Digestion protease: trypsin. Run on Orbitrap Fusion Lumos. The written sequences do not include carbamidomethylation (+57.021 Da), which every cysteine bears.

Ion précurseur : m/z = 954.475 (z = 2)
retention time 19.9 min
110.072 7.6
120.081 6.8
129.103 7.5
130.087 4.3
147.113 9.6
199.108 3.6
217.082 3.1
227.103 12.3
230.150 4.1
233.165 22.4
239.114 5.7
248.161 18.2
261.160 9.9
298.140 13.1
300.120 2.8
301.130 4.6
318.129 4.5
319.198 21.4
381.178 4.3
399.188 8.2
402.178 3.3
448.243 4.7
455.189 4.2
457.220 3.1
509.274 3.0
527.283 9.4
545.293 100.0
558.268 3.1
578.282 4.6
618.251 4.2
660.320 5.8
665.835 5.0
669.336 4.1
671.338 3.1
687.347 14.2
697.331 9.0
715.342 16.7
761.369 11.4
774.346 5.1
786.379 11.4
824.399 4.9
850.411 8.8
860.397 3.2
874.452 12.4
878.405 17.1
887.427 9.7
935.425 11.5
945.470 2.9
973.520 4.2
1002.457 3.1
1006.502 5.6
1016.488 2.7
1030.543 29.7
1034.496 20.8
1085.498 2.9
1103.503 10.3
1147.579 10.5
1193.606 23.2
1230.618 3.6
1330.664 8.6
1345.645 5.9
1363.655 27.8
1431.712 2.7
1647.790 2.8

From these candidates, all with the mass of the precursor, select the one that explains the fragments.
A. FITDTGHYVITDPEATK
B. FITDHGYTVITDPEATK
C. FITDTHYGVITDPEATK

Final answer: C, FITDTHYGVITDPEATK.

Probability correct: 99%
Fragment matches: Imm-H at 110.07, Imm-F at 120.08, y1-H2O at 129.10, y1-NH3 at 130.09, y1 at 147.11, internal PE-CO at 199.11, internal TD at 217.08, internal PE at 227.10, y2-H2O at 230.15, a2 at 233.17, internal TH at 239.11, y2 at 248.16, b2 at 261.16, internal PEA at 298.14, internal TDT-H2O at 300.12, internal HY at 301.13, internal TDT at 318.13, y3 at 319.20, internal PEAT at 399.19, internal THY at 402.18, y4 at 448.24, internal TDTH at 455.19, internal HYGV at 457.22, y5-H2O at 527.28, y5 at 545.29, b5 at 578.28, y6 at 660.32, y12 2+ at 665.84, a6 at 687.35, b6-H2O at 697.33, b6 at 715.34, y7 at 761.37, b14-H2O 2+ at 786.38, y15 2+ at 824.40, a7 at 850.41, b7-H2O at 860.40, y8 at 874.45, b7 at 878.41, b8 at 935.43, parent-H2O 2+ at 945.47, y9 at 973.52, a9 at 1006.50, b9-H2O at 1016.49, y10 at 1030.54, b9 at 1034.50, b10 at 1147.58, y11 at 1193.61, b11-H2O at 1230.62, y12 at 1330.66, b12-H2O at 1345.65, b12 at 1363.66, y13 at 1431.71, y15 at 1647.79